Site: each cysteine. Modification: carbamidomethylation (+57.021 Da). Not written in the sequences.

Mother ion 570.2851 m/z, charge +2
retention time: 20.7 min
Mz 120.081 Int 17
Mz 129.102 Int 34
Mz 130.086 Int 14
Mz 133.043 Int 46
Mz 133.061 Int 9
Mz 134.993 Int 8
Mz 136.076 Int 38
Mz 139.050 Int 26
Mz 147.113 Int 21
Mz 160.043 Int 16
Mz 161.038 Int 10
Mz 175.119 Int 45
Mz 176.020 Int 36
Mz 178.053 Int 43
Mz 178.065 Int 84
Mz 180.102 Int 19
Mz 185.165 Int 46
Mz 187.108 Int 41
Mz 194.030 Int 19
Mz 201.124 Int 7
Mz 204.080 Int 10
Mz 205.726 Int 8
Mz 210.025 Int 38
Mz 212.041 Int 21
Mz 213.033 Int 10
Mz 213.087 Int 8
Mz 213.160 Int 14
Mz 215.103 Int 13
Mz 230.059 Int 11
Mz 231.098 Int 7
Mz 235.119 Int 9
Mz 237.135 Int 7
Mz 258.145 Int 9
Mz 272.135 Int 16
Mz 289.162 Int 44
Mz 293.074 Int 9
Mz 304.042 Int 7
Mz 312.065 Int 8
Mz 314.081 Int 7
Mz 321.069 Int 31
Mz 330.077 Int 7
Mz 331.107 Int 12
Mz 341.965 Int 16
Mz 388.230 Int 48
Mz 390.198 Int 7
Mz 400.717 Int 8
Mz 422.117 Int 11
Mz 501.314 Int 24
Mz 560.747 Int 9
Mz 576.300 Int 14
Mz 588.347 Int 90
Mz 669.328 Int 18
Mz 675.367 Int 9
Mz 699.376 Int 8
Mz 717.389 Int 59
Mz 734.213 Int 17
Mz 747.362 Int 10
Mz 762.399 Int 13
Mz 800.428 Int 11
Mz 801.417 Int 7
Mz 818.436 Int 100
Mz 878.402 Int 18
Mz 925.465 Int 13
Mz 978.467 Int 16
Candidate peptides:
* DVYSVSVDQK - probable
Calculated mass: 1138.5506 Da
Mass error: +4.4 ppm
Explained intensity: 16%
Backbone bonds with an ion: 6 of 9
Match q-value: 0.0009
Precursor neutral mass: 1138.556 Da
Order taken from the database: D1-V2, S6-V7, D8-Q9
Ion assignments:
| m/z | ion |
|---|---|
| 129.102 | y1-H2O |
| 130.086 | y1-NH3 |
| 136.076 | imm Y |
| 147.113 | y1 |
| 187.108 | a2 |
| 215.103 | b2 |
| 258.145 | y2-NH3 |
| 390.198 | y3 |
| 576.300 | y5 |
| 675.367 | y6 |
| 762.399 | y7 |
| 925.465 | y8 |
Likely interfering peptide: CCTESLVNR, charge 2, m/z 569.76; its peaks: y1 175.119, y2 289.162, b2 321.069, y3 388.230, b3 422.117, y4 501.314, y5 588.347, y6 717.389, y7 818.436, y8 978.467

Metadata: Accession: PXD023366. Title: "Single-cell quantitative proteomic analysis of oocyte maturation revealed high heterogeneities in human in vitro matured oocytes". The sample was taken from Homo sapiens. Experimental condition: material: oocyte (single cell); time: metaphase II; treatment: in vivo maturation. The digesting enzyme was trypsin. Fragment spectra were generated by HCD and measured on Q Exactive HF.